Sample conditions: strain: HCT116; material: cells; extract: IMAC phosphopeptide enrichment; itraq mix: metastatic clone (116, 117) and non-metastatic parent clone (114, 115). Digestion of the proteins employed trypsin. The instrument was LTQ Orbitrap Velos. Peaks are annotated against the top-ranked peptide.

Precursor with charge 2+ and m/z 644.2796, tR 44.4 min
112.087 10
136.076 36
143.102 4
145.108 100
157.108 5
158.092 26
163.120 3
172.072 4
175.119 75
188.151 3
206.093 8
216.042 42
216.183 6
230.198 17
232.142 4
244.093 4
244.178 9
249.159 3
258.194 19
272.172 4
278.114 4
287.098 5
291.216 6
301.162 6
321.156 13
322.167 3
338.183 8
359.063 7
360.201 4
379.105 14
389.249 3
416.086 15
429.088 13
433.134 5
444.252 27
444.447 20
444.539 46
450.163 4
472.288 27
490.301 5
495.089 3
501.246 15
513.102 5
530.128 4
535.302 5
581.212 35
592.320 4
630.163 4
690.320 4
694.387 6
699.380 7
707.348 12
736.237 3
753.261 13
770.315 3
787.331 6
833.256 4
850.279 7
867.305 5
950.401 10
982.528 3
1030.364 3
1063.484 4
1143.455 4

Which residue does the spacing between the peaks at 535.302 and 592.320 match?
Gap 57.018: glycine (G), residue mass 57.021.

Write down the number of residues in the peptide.
It contains 8 residues.

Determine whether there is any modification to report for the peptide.
Affirmative: an iTRAQ 4-plex tag on the N-terminus and phosphorylation on Y6.

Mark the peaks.
175.12	y1+ +R
338.18	y2+ +Y
581.21	y3+ +Y[+79.9663]
753.26	y5+ +GD
867.31	y6+ +N
1030.36	y7+ +Y
258.19	b1+ +[+144.1021]-I
535.30	b3+ +YN
592.32	b4+ +G
707.35	b5+ +D
157.11	y1-H2O+
158.09	y1-NH3+
321.16	y2-NH3+
736.24	y5-NH3+
850.28	y6-NH3+
690.32	b5-NH3+
230.20	a1+
287.10	internal NGD
416.09	internal GDY[+79.9663]
450.16	internal YNGD
530.13	internal NGDY[+79.9663]
112.09	immonium R-NH3
136.08	immonium Y
216.04	immonium Y(ph)
145.11	intact tag

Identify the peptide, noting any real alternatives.
[+144.1021]-IYNGDY[+79.9663]YR - high

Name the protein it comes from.
Tyrosine-protein kinase receptor UFO (AXL, P30530), residues 697 to 704.